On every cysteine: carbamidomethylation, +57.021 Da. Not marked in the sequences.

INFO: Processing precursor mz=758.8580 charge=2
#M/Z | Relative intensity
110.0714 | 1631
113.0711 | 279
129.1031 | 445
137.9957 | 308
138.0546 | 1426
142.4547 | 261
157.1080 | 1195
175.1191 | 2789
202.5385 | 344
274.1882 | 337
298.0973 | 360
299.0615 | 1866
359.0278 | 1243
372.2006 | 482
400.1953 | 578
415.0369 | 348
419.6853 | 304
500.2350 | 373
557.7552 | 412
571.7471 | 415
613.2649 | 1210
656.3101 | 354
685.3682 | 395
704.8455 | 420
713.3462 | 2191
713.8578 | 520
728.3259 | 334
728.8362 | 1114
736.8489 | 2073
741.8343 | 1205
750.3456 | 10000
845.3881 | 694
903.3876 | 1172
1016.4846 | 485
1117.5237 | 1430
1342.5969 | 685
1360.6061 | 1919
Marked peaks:
  175.1191 y1 +R
  274.1882 y2 +V
  903.3876 y7
  1016.4846 y8 +I
  1117.5237 y9 +T
  1360.6061 y11 +NE
  400.1953 b3 +RNE
  685.3682 b6 +TIA
  845.3881 b7 +C
  571.7471 b9^2+ +HC
  1342.5969 b11 +TV
  157.1080 y1-18
  500.2350 y8-17^2+
  613.2649 b10-18^2+
  372.2006 a3
  750.3456 precursor-17^2+
  298.0973 CH internal
  110.0714 immonium H
Top hit: RNETIACHCTVR (0.99)
PTMs: only the fixed ones | Theoretical neutral mass: 1515.7035 Da | Matched intensity: 63% | Backbone bonds with an ion: 9 of 11 | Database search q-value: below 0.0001 | Source protein: Large ribosomal subunit protein uL5 (MEDL_13007, A0A8S3QSS3) | Protein positions: 70-81

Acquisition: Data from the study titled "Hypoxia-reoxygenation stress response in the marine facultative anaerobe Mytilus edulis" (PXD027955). The sample material stems from Mytilus edulis. Recorded for this sample: material: digestive gland mitochondria; extract: phosphoprotein enrichment; treatment: normoxic control. Digestion: trypsin. Run on Q Exactive.